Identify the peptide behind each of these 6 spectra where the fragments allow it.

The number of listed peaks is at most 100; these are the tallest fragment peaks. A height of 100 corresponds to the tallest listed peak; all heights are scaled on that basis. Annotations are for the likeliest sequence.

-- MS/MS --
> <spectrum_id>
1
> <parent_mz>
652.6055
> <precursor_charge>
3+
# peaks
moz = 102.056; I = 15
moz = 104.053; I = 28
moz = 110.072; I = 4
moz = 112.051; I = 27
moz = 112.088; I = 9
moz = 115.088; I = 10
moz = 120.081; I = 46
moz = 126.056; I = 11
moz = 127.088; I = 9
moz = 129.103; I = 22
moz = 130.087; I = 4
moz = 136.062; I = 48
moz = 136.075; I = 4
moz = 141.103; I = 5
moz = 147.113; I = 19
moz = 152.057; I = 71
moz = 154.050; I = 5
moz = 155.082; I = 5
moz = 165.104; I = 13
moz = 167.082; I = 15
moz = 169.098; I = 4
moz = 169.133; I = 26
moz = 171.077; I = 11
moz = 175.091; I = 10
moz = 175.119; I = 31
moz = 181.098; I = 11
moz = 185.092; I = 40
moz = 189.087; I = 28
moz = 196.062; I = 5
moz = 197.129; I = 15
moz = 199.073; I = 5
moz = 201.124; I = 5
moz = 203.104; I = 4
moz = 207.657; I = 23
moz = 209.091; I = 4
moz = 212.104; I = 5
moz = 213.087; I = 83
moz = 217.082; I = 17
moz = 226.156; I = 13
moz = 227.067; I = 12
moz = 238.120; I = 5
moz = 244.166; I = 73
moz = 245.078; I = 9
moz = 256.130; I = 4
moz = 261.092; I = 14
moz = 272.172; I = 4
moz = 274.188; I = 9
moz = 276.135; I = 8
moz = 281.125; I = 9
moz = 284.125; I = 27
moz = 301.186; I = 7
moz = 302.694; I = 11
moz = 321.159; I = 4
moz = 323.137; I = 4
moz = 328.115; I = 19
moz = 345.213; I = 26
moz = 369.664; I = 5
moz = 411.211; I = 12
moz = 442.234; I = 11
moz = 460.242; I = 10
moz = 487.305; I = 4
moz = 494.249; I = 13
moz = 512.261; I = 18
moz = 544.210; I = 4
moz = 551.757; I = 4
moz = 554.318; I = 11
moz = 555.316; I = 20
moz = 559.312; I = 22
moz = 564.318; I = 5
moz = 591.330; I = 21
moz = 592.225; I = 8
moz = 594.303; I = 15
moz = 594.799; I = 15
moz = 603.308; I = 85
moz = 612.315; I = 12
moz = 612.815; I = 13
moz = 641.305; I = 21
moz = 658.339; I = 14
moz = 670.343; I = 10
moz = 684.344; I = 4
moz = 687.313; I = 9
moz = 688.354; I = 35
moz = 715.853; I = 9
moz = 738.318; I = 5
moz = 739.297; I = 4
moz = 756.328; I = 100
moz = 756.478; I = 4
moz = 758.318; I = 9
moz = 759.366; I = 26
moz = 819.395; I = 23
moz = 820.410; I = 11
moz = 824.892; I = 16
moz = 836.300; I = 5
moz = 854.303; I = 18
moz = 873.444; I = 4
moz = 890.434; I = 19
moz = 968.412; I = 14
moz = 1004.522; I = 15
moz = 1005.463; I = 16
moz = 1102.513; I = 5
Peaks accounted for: 102.06 -> imm(E), 104.05 -> imm(M), 112.09 -> imm(R-NH3), 129.10 -> y1-H2O, 130.09 -> y1-NH3, 147.11 -> y1, 226.16 -> y2-H2O, 244.17 -> y2, 284.13 -> internal PDA, 321.16 -> b6-H3PO4²⁺, 328.12 -> internal DPD, 345.21 -> y3, 411.21 -> b4-H3PO4, 442.23 -> y4-H2O, 460.24 -> y4, 512.26 -> b5-H3PO4, 544.21 -> internal PDAME, 551.76 -> y10²⁺, 559.31 -> y5, 592.23 -> b5-H2O, 641.31 -> b6-H3PO4, 670.34 -> y6-H2O, 688.35 -> y6, 756.33 -> b7-H3PO4, 819.40 -> y7, 836.30 -> b7-H2O, 854.30 -> b7, 890.43 -> y8, 968.41 -> b9-H3PO4, 1005.46 -> y9, 1102.51 -> y10
Shortlist: {"S(ph)RNATEDPDAMEVDTPK": 0.95}
PTMs: phosphorylation on S1
Explained intensity: 37%
Organism: Neurospora crassa

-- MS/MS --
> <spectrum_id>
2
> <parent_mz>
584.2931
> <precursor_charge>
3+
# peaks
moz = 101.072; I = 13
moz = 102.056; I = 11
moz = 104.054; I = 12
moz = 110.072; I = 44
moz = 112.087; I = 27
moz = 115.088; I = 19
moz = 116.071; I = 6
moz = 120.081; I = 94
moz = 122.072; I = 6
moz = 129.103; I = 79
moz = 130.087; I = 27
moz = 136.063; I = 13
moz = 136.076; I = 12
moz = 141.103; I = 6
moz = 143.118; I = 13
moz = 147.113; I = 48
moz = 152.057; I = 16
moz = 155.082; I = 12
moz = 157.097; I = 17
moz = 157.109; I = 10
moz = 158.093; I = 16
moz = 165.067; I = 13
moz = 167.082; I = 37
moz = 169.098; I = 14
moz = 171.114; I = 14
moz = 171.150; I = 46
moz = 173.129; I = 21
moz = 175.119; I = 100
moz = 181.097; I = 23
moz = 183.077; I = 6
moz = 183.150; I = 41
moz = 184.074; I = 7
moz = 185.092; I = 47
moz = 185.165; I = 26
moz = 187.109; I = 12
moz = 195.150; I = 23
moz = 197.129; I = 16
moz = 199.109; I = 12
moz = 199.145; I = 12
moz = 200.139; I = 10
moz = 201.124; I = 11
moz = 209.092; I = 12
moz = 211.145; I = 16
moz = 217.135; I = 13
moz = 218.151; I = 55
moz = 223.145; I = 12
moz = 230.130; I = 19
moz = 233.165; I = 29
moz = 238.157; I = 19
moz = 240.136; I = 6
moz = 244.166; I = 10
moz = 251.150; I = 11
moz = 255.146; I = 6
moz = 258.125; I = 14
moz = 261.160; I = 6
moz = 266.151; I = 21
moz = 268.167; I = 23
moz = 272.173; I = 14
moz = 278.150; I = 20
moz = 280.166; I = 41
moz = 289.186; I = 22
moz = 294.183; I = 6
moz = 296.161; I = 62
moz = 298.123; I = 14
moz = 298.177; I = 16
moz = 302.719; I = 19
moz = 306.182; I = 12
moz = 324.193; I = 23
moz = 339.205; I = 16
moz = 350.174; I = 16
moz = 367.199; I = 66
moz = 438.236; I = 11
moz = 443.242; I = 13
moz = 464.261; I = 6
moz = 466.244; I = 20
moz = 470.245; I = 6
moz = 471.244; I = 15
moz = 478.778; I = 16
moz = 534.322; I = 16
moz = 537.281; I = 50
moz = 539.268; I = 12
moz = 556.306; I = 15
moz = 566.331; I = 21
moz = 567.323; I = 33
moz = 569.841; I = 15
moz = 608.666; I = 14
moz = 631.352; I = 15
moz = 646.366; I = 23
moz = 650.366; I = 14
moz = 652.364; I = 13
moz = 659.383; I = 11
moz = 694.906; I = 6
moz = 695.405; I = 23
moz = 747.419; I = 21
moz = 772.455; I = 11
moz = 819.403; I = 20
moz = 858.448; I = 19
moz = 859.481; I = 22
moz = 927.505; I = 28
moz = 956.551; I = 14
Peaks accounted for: 104.05 -> imm(M), 112.09 -> imm(R-NH3), 120.08 -> imm(F), 157.11 -> y1-H2O, 158.09 -> y1-NH3, 175.12 -> y1, 183.15 -> a2, 211.15 -> b2, 280.17 -> b3-H2O, 298.18 -> b3, 339.21 -> internal PIAG, 464.26 -> y9-H3PO4²⁺, 466.24 -> y4, 537.28 -> y5, 650.37 -> y6, 747.42 -> y7, 819.40 -> y15²⁺, 927.51 -> y9-H3PO4
Shortlist: {"LPSIPSMPT(ph)PIAGSFR": 0.95, "LPSIPS(ph)MPTPIAGSFR": 0.05}
PTMs: phosphorylation on T9
Explained intensity: 26%
Organism: Neurospora crassa

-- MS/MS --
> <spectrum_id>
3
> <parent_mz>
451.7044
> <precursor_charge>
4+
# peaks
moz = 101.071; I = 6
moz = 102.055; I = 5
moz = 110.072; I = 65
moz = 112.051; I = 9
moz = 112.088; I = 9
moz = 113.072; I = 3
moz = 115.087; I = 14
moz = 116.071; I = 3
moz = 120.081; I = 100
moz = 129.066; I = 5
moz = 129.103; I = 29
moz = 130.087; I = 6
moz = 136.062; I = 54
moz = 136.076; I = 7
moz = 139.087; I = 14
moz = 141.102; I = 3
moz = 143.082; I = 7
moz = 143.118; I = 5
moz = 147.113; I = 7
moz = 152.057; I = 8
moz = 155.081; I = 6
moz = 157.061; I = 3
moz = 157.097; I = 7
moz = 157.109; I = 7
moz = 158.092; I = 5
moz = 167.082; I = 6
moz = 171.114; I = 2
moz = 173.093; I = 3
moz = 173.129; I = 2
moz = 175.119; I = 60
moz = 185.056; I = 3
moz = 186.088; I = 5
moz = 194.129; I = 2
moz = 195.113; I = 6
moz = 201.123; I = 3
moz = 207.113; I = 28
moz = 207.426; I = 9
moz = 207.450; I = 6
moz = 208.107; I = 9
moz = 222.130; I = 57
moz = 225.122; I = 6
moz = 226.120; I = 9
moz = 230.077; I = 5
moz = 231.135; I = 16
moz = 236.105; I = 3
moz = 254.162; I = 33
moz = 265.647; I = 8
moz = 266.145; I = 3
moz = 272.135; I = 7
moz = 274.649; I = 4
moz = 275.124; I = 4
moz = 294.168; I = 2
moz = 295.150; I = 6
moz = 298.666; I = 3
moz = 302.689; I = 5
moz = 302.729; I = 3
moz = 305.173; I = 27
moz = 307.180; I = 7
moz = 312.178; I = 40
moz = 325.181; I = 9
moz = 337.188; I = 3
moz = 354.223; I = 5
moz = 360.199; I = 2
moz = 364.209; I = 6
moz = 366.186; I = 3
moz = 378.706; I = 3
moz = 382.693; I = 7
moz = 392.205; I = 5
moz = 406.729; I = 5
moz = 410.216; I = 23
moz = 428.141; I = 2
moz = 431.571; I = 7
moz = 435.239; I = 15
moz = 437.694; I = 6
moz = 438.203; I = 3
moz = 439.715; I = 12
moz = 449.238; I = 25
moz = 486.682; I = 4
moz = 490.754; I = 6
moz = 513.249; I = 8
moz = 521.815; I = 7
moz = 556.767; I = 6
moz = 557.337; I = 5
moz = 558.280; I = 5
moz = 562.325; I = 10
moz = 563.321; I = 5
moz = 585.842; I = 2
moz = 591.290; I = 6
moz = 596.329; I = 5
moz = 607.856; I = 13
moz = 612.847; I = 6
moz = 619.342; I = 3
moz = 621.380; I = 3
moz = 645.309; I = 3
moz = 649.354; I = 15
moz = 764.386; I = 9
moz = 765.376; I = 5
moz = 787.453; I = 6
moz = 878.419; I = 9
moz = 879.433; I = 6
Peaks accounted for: 110.07 -> imm(H), 112.09 -> imm(R-NH3), 120.08 -> imm(F), 157.11 -> y1-H2O, 158.09 -> y1-NH3, 173.13 -> internal SL-CO, 175.12 -> y1, 201.12 -> internal SL, 225.12 -> y3²⁺, 230.08 -> internal ND, 254.16 -> b2, 275.12 -> internal HH, 294.17 -> y2-H2O, 295.15 -> y2-NH3, 312.18 -> y2, 325.18 -> y5²⁺, 382.69 -> y6²⁺, 410.22 -> b4-H3PO4, 439.72 -> y7²⁺, 449.24 -> y3, 513.25 -> y8²⁺, 556.77 -> y9²⁺, 562.33 -> y4, 649.35 -> y5, 764.39 -> y6, 878.42 -> y7
Shortlist: {"RPSS(ph)PSSFNDSLHHR": 0.70, "RPS(ph)SPSSFNDSLHHR": 0.20, "RPSSPS(ph)SFNDSLHHR": 0.05}
Organism: Neurospora crassa

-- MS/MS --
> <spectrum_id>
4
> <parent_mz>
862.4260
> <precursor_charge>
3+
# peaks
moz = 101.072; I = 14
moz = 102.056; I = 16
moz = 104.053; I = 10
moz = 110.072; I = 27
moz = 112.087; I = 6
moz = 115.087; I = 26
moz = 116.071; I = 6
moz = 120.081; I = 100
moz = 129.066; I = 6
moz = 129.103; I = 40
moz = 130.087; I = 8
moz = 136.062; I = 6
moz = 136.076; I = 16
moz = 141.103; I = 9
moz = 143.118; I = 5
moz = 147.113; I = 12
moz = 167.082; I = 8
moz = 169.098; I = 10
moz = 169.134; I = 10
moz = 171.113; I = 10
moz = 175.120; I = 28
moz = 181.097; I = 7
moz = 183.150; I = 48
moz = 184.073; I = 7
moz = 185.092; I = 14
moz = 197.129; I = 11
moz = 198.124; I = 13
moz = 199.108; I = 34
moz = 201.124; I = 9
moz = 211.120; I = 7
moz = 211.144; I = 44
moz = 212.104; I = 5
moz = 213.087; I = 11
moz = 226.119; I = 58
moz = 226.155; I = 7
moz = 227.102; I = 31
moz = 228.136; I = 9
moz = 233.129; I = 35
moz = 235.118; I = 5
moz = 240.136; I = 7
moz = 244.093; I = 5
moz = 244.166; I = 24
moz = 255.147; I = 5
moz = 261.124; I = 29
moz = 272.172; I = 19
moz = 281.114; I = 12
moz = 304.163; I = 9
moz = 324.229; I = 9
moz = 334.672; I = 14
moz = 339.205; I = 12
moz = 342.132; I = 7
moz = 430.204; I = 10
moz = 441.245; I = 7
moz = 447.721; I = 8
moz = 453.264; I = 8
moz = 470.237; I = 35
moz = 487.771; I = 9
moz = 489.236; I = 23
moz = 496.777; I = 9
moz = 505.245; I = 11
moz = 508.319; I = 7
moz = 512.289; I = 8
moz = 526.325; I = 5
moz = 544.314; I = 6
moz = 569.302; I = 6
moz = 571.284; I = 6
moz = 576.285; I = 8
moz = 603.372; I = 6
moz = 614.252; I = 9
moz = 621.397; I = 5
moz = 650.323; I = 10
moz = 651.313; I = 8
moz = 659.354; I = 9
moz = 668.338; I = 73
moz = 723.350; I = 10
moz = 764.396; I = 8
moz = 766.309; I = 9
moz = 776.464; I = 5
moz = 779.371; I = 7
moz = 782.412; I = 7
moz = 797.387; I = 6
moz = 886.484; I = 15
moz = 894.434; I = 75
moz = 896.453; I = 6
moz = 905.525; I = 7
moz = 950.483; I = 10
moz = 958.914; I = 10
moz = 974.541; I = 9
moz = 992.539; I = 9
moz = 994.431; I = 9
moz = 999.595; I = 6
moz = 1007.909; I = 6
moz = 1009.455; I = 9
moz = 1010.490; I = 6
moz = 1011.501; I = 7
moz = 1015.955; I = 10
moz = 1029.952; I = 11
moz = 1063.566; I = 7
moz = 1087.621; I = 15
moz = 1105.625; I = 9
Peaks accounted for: 102.06 -> imm(E), 110.07 -> imm(H), 112.09 -> imm(R-NH3), 136.08 -> imm(Y), 175.12 -> y1, 183.15 -> a2, 211.14 -> b2, 304.16 -> y2, 324.23 -> b3, 334.67 -> y6-H3PO4²⁺, 342.13 -> internal DPE, 447.72 -> y8-H3PO4²⁺, 453.26 -> b8²⁺, 470.24 -> y4-H3PO4, 487.77 -> b9-H2O²⁺, 489.24 -> internal PYID, 496.78 -> b9²⁺, 508.32 -> b5-H2O, 526.33 -> b5, 544.31 -> b10-H2O²⁺, 571.28 -> y5-H3PO4, 621.40 -> b6-H2O, 668.34 -> y6-H3PO4, 766.31 -> y6, 776.46 -> b7, 797.39 -> y7-H3PO4, 894.43 -> y8-H3PO4, 905.53 -> b8, 974.54 -> b9-H2O, 992.54 -> b9, 1009.46 -> y9-H3PO4, 1087.62 -> b10-H2O, 1105.63 -> b10
Shortlist: {"PLITTIHESLPYIDPEPTPS(ph)ER": 0.65, "PLITTIHESLPYIDPEPT(ph)PSER": 0.35}
Organism: Neurospora crassa

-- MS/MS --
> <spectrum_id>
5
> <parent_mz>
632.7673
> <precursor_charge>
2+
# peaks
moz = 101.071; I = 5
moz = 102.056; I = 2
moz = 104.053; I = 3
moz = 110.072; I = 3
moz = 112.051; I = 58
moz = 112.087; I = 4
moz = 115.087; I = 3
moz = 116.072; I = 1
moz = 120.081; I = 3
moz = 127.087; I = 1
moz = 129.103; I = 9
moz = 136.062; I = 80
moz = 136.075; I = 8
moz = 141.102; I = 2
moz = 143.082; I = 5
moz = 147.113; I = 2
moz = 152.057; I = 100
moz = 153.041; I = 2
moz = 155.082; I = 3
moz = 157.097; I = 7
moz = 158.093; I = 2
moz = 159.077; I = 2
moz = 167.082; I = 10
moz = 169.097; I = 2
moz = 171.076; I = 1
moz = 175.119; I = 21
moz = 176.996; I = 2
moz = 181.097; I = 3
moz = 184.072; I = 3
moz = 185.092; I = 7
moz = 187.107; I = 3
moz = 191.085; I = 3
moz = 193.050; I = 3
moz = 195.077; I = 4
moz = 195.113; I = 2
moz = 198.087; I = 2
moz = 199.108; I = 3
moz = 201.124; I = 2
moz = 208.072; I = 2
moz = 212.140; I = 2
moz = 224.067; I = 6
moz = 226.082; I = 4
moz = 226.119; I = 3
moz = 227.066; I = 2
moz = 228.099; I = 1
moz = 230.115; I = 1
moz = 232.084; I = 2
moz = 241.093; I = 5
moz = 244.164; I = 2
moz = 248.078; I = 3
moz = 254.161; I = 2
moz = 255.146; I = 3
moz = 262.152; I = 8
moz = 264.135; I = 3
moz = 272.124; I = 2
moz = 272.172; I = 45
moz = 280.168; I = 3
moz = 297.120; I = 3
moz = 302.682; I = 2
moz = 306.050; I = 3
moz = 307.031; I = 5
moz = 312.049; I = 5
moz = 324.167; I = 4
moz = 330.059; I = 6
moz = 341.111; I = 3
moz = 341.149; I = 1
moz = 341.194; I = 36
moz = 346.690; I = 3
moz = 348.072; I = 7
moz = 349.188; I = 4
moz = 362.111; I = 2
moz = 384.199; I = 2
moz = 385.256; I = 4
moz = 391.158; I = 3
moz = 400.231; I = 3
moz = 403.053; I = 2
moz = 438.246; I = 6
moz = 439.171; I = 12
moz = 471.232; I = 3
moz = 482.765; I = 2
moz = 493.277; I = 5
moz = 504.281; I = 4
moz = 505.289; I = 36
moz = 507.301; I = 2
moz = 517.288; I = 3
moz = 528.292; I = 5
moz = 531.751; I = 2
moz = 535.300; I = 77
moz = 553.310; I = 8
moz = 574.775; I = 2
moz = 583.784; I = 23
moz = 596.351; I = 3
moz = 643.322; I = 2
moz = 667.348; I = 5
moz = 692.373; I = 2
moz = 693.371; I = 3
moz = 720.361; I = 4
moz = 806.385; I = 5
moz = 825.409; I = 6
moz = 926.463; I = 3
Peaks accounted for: 102.06 -> imm(E), 112.09 -> imm(R-NH3), 136.08 -> imm(Y), 158.09 -> y1-NH3, 175.12 -> y1, 184.07 -> b2-H3PO4, 241.09 -> b3-H3PO4, 262.15 -> y2, 504.28 -> y4, 583.78 -> parent-H3PO4²⁺, 667.35 -> y5, 825.41 -> y7, 926.46 -> y8
Shortlist: {"S(ph)NGTGTYLESR": 0.90}
PTMs: phosphorylation on S1
Explained intensity: 12%
Organism: Neurospora crassa

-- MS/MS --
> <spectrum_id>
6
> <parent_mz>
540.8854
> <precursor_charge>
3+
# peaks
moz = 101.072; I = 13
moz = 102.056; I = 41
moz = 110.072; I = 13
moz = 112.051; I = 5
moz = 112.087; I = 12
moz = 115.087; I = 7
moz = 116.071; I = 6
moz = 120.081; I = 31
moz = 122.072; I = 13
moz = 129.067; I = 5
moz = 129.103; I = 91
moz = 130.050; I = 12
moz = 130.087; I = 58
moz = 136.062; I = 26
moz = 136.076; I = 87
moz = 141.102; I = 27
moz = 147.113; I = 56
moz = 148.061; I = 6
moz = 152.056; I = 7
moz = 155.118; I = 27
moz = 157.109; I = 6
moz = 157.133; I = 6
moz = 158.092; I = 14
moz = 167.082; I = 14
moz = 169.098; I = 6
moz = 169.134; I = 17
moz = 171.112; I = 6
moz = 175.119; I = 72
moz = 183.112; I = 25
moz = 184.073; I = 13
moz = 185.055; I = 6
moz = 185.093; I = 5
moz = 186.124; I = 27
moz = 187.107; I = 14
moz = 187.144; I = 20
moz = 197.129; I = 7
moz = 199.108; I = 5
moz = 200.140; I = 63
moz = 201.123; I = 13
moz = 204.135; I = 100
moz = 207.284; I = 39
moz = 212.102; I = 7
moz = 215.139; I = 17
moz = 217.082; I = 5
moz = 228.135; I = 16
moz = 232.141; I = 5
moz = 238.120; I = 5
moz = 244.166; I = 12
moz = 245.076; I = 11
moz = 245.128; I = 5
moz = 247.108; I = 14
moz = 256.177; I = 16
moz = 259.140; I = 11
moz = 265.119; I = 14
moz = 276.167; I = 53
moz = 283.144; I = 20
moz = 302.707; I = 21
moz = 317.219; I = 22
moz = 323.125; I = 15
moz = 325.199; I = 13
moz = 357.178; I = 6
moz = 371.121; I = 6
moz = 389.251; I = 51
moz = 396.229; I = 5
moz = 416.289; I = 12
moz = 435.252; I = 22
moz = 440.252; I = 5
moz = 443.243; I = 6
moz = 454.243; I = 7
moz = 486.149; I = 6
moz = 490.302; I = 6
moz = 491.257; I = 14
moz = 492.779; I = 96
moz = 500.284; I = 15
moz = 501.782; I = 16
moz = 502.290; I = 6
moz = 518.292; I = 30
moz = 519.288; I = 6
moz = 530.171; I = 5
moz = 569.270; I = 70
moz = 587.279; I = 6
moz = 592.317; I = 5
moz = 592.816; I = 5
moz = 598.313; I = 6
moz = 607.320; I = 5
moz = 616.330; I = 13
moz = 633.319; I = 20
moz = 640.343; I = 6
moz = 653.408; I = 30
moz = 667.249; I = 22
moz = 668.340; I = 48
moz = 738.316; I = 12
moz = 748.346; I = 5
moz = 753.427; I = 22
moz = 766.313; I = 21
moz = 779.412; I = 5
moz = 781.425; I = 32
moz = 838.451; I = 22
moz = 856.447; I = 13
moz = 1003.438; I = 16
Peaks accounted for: 102.06 -> imm(E), 112.09 -> imm(R-NH3), 136.08 -> imm(Y), 157.11 -> y1-H2O, 158.09 -> y1-NH3, 175.12 -> y1, 186.12 -> y3-H2O²⁺, 200.14 -> a2, 228.14 -> b2, 259.14 -> y2-NH3, 276.17 -> y2, 357.18 -> b3, 389.25 -> y3, 500.28 -> y4-H2O, 518.29 -> y4, 633.32 -> y5, 748.35 -> y6, 1003.44 -> y9-H3PO4
Shortlist: {"NIEYAS(ph)DDDELTR": 0.95}
PTMs: phosphorylation on S6
Explained intensity: 27%
Organism: Neurospora crassa

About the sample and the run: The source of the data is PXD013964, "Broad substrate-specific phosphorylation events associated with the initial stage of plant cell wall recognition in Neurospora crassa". organism=Neurospora crassa. The peptides result from digestion with trypsin. Tandem mass spectra were obtained on Q Exactive.